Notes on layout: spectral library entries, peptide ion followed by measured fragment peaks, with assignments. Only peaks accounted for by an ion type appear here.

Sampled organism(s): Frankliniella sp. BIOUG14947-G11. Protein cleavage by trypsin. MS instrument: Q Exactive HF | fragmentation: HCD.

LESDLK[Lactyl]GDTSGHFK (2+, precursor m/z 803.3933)
147.113 <14> = y1+
215.139 <38> = a2+
243.133 <37> = b2+
314.208 <8> = internal-LK[Lactyl]
427.183 <11> = b4-H2O+
445.192 <18> = b4+
575.295 <14> = y5+
673.320 <8> = y12-H2O++
676.340 <21> = y6+
682.322 <10> = y12++
746.851 <8> = y13++
791.360 <9> = y7+
830.375 <9> = y8-H2O+
848.388 <100> = y8+
1048.508 <57> = y9+
1161.588 <19> = y10+
1276.600 <9> = y11+
1363.641 <27> = y12+
Match confidence: 90%

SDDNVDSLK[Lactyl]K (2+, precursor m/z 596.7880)
129.102 <15> = y1-H2O+
130.086 <11> = y1-NH3+
147.113 <30> = y1+
175.072 <26> = a2+
185.055 <7> = b2-H2O+
203.066 <38> = b2+
316.149 <7> = internal-DSL
318.093 <10> = b3+
347.228 <37> = y2+
415.109 <14> = b4-NH3+
432.136 <11> = b4+
514.178 <15> = b5-NH3+
516.266 <12> = internal-DSLK[Lactyl]
531.204 <11> = b5+
547.345 <26> = y4+
662.371 <100> = y5+
761.440 <31> = y6+
875.480 <18> = y7+
990.505 <33> = y8+
Match confidence: 90%

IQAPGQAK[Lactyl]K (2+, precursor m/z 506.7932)
129.102 <13> = y1-H2O+
147.113 <14> = y1+
214.154 <6> = a2+
225.123 <21> = b2-NH3+
242.150 <100> = b2+
283.141 <5> = internal-PGQ
313.187 <36> = b3+
347.228 <15> = y2+
350.703 <41> = y6++
354.176 <6> = internal-QAPG
418.265 <6> = y3+
554.292 <13> = internal-PGQAK[Lactyl]
603.345 <9> = y5+
700.397 <95> = y6+
771.434 <99> = y7+
882.463 <15> = y8-NH3+
Match confidence: 90%

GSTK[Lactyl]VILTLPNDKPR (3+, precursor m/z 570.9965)
117.066 <5> = a2+
145.061 <6> = b2+
175.119 <5> = y1+
185.165 <11> = internal-VI-CO
187.144 <7> = internal-LT-CO
199.180 <6> = internal-IL-CO
213.160 <11> = internal-VI
215.139 <9> = internal-LT
227.175 <3> = internal-IL
228.097 <6> = b3-H2O+
272.171 <5> = y2+
272.197 <7> = internal-K[Lactyl]V-CO
284.160 <5> = internal-TK[Lactyl]-H2O
300.191 <5> = internal-K[Lactyl]V
302.171 <11> = internal-TK[Lactyl]
355.185 <9> = y6-NH3++
363.698 <67> = y6++
383.229 <4> = internal-TK[Lactyl]V-H2O
400.267 <17> = y3+
401.240 <7> = internal-TK[Lactyl]V
413.275 <4> = internal-K[Lactyl]VI
420.240 <10> = y7++
428.214 <11> = b4-H2O+
446.225 <4> = b4+
455.224 <4> = internal-PNDK
461.763 <3> = y8-H2O++
470.763 <6> = y8++
527.309 <17> = y9++
545.293 <7> = b5+
564.990 <5> = p-H2O+++
583.848 <23> = y10++
629.336 <12> = y5+
633.382 <24> = y11++
640.366 <6> = b6-H2O+
658.378 <4> = b6+
726.388 <100> = y6+
733.438 <12> = y12++
753.450 <5> = b7-H2O+
783.966 <4> = y13++
839.472 <16> = y7+
940.518 <31> = y8+
1053.603 <20> = y9+
1166.693 <5> = y10+
Match confidence: 90%